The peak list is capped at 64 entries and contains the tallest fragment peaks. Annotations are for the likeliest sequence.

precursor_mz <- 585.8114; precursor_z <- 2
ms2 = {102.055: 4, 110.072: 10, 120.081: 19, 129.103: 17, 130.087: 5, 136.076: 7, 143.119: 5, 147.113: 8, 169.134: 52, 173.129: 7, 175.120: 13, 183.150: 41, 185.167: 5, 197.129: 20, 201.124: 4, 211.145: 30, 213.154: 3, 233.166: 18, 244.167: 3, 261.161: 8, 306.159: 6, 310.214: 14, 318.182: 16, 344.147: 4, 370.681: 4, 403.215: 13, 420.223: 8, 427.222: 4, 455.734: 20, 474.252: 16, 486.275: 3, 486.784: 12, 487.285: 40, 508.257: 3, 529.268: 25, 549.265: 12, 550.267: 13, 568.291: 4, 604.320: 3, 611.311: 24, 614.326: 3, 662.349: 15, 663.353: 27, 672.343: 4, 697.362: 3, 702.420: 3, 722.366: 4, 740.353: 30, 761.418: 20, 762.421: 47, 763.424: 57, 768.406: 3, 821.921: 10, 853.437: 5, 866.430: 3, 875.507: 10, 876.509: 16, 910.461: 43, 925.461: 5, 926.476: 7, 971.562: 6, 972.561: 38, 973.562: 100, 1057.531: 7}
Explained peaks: 175.120 (y1), 306.159 (y2), 403.215 (y3), 474.252 (y4), 611.311 (y5), 740.353 (y6), 370.681 (y6++), 853.437 (y7), 427.222 (y7++), 910.461 (y8), 455.734 (y8++), 1057.531 (y9), 529.268 (y9++), 261.161 (b2), 318.182 (b3), 768.406 (b7), 233.166 (a2), 102.055 (imm. E), 110.072 (imm. H), 120.081 (imm. F)
Peptide: LFGIEHAPMR (99%)
Molecular formula: C53H83N15O13S; Precursor mass error: +5.7 ppm; Explained intensity: 29%; Bonds covered: 9 of 9; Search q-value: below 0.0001; Protein: GTPase Der (der, Q725L9); Residues: 469-478; Residues whose order the peaks leave open: none
Probably co-isolated: PVPIVIESTGR (2+), giving 197.129 (b2), 420.223 (y4), 549.265 (y5), 662.349 (y6), 761.418 (y7), 971.562 (y9)

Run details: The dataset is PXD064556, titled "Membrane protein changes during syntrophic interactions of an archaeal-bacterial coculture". Organisms in this study: Nitratidesulfovibrio vulgaris str. Hildenborough and Methanococcus maripaludis S2. Recorded for this sample: material: whole cells; medium: CCMA medium, anaerobic, 37 °C; time: stationary phase. The protein sample was treated with trypsin for digestion. Fragmentation by HCD; spectra measured on Orbitrap Exploris 480.